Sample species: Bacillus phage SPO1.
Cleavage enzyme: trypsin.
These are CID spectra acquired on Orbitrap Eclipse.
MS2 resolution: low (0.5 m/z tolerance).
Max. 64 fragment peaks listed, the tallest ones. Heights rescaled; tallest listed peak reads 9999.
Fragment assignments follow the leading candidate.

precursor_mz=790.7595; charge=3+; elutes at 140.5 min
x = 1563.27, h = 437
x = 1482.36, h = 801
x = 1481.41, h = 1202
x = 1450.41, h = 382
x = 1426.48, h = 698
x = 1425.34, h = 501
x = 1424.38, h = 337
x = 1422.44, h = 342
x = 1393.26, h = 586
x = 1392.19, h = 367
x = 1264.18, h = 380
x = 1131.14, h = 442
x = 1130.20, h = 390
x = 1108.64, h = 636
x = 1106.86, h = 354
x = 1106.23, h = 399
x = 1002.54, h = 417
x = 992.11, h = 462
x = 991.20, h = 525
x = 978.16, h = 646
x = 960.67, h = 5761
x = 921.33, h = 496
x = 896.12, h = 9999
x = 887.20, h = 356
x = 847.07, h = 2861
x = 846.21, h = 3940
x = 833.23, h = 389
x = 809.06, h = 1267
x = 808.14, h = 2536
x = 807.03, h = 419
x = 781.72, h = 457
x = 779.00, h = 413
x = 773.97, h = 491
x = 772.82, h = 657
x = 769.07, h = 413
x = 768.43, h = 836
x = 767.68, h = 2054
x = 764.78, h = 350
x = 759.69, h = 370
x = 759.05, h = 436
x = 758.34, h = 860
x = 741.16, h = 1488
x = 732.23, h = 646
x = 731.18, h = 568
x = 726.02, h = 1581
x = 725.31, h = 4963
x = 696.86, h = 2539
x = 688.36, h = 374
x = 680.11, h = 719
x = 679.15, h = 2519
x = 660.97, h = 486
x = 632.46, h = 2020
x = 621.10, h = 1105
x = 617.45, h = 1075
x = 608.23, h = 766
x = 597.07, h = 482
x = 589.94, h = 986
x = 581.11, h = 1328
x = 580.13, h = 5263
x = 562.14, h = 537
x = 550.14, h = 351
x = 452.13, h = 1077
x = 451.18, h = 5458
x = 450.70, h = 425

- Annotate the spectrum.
  451.18 y1+ +K[TMTpro], 580.13 y2+ +E, 679.15 y3+ +V, 808.14 y4+ +E, 921.33 y5+ +I, 589.94 y8++ +AEG, 731.18 b4+, 632.46 b9++, 696.86 b10++ +E, 725.31 b11++ +G, 781.72 b12++ +I, 896.12 b14++ +EV, 960.67 b15++ +E, 562.14 y2-H2O+, 772.82 b12-H2O++, 846.21 b5+ or b13++, 452.13 y1+ M+1, 581.11 y2+ M+1, 680.11 y3+ M+1, 809.06 y4+ M+1

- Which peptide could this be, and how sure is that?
  [TMTpro]-AELLDQM[Oxidation]AAEGIEVEK[TMTpro] 99%

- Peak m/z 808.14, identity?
  The peak at m/z 808.14 comes from y4+, that is, the last 4 residues (EVEK), charge 1+.

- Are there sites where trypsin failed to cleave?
  None were missed.

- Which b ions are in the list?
  b4, b9, b10, b11, b12, b14 and b15.

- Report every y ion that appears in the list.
  y1, y2, y3, y4, y5 and y8.